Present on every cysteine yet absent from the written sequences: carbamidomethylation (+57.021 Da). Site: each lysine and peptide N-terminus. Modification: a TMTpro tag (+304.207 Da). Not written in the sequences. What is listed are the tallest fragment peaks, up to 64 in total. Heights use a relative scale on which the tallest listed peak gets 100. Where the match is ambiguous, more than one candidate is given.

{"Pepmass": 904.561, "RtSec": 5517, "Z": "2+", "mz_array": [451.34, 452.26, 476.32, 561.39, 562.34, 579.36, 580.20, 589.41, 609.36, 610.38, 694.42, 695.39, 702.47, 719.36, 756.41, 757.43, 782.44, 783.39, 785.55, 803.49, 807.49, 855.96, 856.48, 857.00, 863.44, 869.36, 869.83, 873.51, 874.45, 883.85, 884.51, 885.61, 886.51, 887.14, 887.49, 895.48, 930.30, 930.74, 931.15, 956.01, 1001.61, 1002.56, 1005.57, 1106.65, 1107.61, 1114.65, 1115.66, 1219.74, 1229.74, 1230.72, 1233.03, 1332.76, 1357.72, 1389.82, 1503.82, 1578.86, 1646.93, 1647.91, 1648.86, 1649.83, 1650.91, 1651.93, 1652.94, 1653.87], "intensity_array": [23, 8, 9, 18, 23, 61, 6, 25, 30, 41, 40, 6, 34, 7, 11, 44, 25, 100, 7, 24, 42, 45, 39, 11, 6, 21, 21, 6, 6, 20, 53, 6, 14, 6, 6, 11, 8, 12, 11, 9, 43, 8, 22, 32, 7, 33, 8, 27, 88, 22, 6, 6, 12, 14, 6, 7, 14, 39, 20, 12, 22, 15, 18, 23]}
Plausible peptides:
- NGLLTVVLDQK (0.99)
Modified residues: only the fixed ones | Chemical formula: C69[13C]14H144N16[15N]4O23 | Monoisotopic mass: 1807.1064 Da | Matched intensity: 53% | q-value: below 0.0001 | Protein: 3-isopropylmalate dehydratase small subunit (leuD, A0A291QGB7) | Protein positions: 108-118 | Order taken from the database: none
Matched peaks: {"y1": 451.34, "y1 M+1": 452.26, "b2": 476.32, "a3 or y2-H2O": 561.39, "y2-NH3": 562.34, "y2": 579.36, "y2 M+1": 580.20, "b3": 589.41, "y8^2+": 610.38, "y3": 694.42, "b4": 702.47, "b5-H2O": 785.55, "b5": 803.49, "y4": 807.49, "b6-H2O": 884.51, "precursor-H2O^2+": 895.48, "b7": 1001.61, "b7 M+1": 1002.56, "y6": 1005.57, "y7": 1106.65, "y7 M+1": 1107.61, "b8": 1114.65, "b8 M+1": 1115.66, "y8": 1219.74, "b9": 1229.74, "b9 M+1": 1230.72, "y9": 1332.76, "b10": 1357.72, "y10": 1389.82}

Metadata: In terms of species, the sample is from Streptomyces formicae. Recorded for this sample: material: whole-cell biomass; medium: SFM agar; time: 5 days growth. The enzyme used for digestion was trypsin. Spectra were acquired by CID fragmentation; the instrument was Orbitrap Eclipse. Fragments were measured at unit resolution, so match them within 0.5 m/z.